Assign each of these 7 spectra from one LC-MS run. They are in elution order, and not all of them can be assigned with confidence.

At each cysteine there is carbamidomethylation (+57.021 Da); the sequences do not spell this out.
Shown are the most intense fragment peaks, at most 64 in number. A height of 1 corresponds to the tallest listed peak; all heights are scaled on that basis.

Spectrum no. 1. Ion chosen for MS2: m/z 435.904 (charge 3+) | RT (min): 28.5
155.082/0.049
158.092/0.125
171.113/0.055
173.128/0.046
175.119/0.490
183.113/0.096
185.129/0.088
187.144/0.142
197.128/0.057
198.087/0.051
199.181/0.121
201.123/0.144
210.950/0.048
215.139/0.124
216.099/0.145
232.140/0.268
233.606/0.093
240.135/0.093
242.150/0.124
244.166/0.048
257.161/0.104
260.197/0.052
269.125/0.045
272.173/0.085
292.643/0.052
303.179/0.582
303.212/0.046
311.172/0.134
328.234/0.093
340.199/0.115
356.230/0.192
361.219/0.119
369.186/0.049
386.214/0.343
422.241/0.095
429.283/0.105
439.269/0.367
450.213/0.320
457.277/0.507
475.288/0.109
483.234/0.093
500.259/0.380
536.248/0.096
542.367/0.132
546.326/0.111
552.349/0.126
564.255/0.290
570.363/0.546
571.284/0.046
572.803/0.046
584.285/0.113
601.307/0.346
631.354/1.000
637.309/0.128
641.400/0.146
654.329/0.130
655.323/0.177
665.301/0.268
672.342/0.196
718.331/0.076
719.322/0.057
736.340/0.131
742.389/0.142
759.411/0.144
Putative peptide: KGAVTIATNM[Oxidation]AGR, probability 0.99
Share of listed intensity explained: 66%
Ions assigned:
303.18	y(3)
570.36	b(6)
457.28	b(5)
175.12	y(1)
500.26	y(5)-CH4SO
439.27	b(5)-H2O
601.31	y(6)-CH4SO
386.21	y(4)-CH4SO
450.21	y(4)
564.26	y(5)
232.14	y(2)
665.30	y(6)
672.34	y(7)-CH4SO
356.23	b(4)
641.40	b(7)
216.10	int TN
201.12	int VT
187.14	int TI-CO
542.37	a(6)
736.34	y(7)
552.35	b(6)-H2O
158.09	y(1)-NH3
215.14	int TI
429.28	a(5)
257.16	b(3)
183.11	int VT-H2O
240.14	b(3)-NH3
328.23	a(4)
185.13	int IA
718.33	y(7)-H2O
197.13	int TI-H2O
171.11	int AV
198.09	int TN-H2O
173.13	int VT-CO

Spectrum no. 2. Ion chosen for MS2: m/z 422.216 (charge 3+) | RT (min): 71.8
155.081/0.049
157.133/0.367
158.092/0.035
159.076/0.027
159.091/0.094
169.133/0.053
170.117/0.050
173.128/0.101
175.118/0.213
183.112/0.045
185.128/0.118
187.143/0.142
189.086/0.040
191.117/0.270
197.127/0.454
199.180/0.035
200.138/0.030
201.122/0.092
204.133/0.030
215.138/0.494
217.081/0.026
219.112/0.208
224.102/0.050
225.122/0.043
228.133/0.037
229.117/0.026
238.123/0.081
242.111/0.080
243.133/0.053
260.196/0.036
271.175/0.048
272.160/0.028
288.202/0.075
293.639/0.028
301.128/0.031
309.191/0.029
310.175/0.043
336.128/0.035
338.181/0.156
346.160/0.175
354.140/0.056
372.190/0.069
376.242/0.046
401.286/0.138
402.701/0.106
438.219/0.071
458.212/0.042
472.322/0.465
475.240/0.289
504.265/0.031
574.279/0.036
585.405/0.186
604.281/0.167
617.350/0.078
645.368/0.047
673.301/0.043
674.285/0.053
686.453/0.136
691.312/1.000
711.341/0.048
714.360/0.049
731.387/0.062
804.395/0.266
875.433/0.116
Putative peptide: TGRMASSLAQSR, probability 0.90
Share of listed intensity explained: 31%
Ions assigned:
691.31	b(7)
804.40	b(8)
175.12	y(1)
346.16	b(7) 2+
604.28	b(6)
875.43	b(9)
402.70	b(8) 2+
438.22	b(9) 2+
674.29	b(7)-NH3
673.30	b(7)-H2O
158.09	b(3) 2+
293.64	b(6)-H2O 2+
272.16	int SLA
159.08	b(2)

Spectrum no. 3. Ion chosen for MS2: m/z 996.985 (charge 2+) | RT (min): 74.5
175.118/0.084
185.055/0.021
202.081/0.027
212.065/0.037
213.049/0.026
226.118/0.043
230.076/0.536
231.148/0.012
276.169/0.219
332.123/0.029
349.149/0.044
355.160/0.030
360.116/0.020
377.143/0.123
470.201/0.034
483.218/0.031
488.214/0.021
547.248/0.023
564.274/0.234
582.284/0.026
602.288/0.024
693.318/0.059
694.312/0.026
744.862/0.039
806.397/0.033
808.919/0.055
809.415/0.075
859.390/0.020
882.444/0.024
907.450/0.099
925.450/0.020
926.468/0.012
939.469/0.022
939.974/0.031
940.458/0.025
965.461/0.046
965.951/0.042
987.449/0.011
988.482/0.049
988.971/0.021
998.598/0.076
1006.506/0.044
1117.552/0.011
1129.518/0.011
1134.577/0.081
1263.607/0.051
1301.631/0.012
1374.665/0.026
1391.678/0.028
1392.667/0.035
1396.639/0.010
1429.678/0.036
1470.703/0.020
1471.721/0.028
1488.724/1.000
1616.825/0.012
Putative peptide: DNFKPQEQVTLEPYER, probability 0.99
Share of listed intensity explained: 89%
Ions assigned:
1488.72	y(12)
230.08	b(2)
564.27	y(4)
276.17	int FK
377.14	b(3)
907.45	y(7)
175.12	y(1)
1134.58	y(9)
809.42	y(13) 2+ M+1
693.32	y(5)
808.92	y(13) 2+
1263.61	y(10)
988.48	prec-NH3 2+
1006.51	y(8)
349.15	a(3)
226.12	int PQ
744.86	y(12) 2+
212.07	b(2)-H2O
1429.68	b(12)
806.40	y(6)
483.22	int PQEQ
939.97	y(15) 2+ M+1
355.16	int PQE
1391.68	y(11)
1471.72	y(12)-NH3
202.08	a(2)
213.05	b(2)-NH3
1374.67	y(11)-NH3
582.28	int PQEQV
602.29	b(5)
882.44	y(14) 2+
547.25	y(4)-NH3
939.47	y(15) 2+
488.21	b(4)-NH3
859.39	b(7)
1470.70	y(12)-H2O
360.12	b(3)-NH3
1616.83	y(13)
1117.55	y(9)-NH3
987.45	b(8)

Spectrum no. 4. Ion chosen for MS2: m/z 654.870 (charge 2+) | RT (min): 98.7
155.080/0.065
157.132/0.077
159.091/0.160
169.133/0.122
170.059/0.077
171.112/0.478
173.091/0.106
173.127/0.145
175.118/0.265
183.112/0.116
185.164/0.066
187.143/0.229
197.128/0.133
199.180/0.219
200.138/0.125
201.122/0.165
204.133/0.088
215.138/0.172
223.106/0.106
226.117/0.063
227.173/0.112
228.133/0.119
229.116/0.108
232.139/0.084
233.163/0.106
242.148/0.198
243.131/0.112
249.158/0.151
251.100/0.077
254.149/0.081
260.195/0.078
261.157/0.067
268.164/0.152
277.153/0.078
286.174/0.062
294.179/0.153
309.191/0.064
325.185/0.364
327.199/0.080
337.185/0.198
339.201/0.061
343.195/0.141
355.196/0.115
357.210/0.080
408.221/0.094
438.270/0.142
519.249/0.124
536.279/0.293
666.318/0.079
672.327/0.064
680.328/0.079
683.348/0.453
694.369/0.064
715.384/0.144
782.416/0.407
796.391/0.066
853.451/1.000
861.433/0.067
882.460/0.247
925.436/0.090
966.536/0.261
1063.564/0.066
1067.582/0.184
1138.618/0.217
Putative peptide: AVATIAVFPYTR, probability 0.99
Share of listed intensity explained: 56%
Ions assigned:
853.45	y(7)
171.11	b(2)
683.35	y(5)
782.42	y(6)
325.19	b(4)-H2O
536.28	y(4)
175.12	y(1)
966.54	y(8)
187.14	int TI-CO
1138.62	y(10)
242.15	b(3)
1067.58	y(9)
215.14	int TI
268.16	int ATI-H2O
438.27	b(5)-H2O
343.20	b(4)
197.13	int TI-H2O
519.25	y(4)-NH3
173.09	int AT
357.21	int ATIA
666.32	y(5)-NH3
155.08	int AT-H2O
286.17	int ATI

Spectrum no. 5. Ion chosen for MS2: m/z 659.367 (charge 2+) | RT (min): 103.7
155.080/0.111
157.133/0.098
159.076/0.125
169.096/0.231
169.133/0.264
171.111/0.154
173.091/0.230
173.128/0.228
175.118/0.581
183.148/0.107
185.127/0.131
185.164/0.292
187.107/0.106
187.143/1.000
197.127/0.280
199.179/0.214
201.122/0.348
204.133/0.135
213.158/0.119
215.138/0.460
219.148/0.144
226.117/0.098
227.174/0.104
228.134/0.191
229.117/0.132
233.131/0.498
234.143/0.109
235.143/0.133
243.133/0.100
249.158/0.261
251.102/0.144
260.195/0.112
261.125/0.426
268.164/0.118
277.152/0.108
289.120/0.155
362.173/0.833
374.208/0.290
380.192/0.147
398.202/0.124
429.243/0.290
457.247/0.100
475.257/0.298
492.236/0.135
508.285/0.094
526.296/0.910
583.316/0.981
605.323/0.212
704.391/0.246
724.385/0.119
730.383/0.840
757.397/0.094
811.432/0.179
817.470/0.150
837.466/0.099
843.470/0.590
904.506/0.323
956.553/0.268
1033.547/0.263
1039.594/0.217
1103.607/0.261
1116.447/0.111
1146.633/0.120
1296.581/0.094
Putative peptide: TIM[Oxidation]ILFGPPGAGK, probability 0.99
Share of listed intensity explained: 56%
Ions assigned:
187.14	a(2)
583.32	y(7)
526.30	y(6)
730.38	y(8)
362.17	b(3)
843.47	y(9)
233.13	int IM[Oxidation]-CO
215.14	b(2)
261.13	int IM[Oxidation]
475.26	b(4)
429.24	y(5)
374.21	int IM[Oxidation]I
197.13	b(2)-H2O
956.55	y(10)
1039.59	y(11)-CH4SO
199.18	int IL-CO
380.19	int PPGAG
204.13	y(2)
155.08	int GP
187.11	y(2)-NH3
227.17	int IL
457.25	b(4)-H2O
226.12	int PGA

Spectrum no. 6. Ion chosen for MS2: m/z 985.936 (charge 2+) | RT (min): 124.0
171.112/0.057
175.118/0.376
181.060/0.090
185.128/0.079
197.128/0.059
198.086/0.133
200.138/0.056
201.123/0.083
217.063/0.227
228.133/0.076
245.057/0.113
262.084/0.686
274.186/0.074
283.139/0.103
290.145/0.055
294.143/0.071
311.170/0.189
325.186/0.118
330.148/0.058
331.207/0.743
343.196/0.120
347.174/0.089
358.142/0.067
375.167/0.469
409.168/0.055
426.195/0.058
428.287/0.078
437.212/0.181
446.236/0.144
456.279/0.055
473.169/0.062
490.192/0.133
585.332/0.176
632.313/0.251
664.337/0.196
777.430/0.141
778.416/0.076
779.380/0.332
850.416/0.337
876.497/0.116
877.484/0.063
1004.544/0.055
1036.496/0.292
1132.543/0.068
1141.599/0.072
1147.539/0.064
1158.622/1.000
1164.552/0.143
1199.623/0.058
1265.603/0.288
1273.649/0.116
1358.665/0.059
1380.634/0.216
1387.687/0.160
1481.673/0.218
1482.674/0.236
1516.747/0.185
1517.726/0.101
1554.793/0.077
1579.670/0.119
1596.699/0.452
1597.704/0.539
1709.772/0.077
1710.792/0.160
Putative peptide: M[Oxidation]NIDTDTQWAFWDGVR, probability 0.99
Share of listed intensity explained: 61%
Ions assigned:
331.21	y(3)
262.08	b(2)
1597.70	y(13) M+1
375.17	b(3)
1596.70	y(13)
175.12	y(1)
850.42	y(7)
779.38	y(6)
1036.50	y(8)
1265.60	y(10)
632.31	y(5)
1482.67	y(12) M+1
1481.67	y(12)
1380.63	y(11)
311.17	b(3)-CH4SO
446.24	y(4)
1164.55	y(9)
490.19	b(4)
198.09	b(2)-CH4SO
1579.67	y(13)-NH3
245.06	b(2)-NH3
347.17	a(3)
1709.77	y(14)
228.13	int NI
274.19	y(2)
358.14	b(3)-NH3
473.17	b(4)-NH3
426.20	b(4)-CH4SO
200.14	int NI-CO

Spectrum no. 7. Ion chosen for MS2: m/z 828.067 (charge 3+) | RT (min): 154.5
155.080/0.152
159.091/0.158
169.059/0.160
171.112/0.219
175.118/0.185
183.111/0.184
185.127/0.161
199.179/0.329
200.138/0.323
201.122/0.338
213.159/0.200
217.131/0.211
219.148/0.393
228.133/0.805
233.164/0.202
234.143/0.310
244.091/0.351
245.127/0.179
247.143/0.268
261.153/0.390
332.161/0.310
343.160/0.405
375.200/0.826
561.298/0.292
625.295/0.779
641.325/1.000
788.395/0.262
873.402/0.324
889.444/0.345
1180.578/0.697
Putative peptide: unidentified

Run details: Proteolysis was carried out with trypsin. Measurements were performed with Q Exactive as the instrument.